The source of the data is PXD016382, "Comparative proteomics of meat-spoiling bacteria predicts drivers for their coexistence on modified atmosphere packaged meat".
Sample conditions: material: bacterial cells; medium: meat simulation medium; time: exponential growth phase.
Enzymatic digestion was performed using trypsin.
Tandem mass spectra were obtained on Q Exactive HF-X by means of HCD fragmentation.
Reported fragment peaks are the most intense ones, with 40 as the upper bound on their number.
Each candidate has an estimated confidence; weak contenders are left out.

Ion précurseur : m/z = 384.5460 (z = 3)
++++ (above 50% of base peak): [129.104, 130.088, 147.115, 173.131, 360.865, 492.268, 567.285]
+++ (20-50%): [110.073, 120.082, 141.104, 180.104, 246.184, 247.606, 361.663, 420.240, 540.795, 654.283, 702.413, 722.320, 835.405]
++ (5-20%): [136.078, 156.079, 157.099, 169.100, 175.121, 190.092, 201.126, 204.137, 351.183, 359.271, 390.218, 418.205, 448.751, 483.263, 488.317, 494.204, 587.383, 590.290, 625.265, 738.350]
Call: APSGHDVELVK
How sure: 99%
Modifications: none | Formula: C50H82N14O17 | Explained intensity: 57% | Precursor neutral mass: 1150.616 Da
Peaks accounted for: y10 3+ = 360.865 | y9 2+ = 492.268 | y1 = 147.115 | y1-H2O = 129.104 | y1-NH3 = 130.088 | y7 2+ = 420.240 | a2 = 141.104 | imm(H) = 110.073 | y10 2+ = 540.795 | y6 = 702.413 | y2 = 246.184 | y8 2+ = 448.751 | y4 = 488.317 | internal-PSGHD = 494.204 | y5 = 587.383 | b2 = 169.100 | y9-H2O 2+ = 483.263 | y3 = 359.271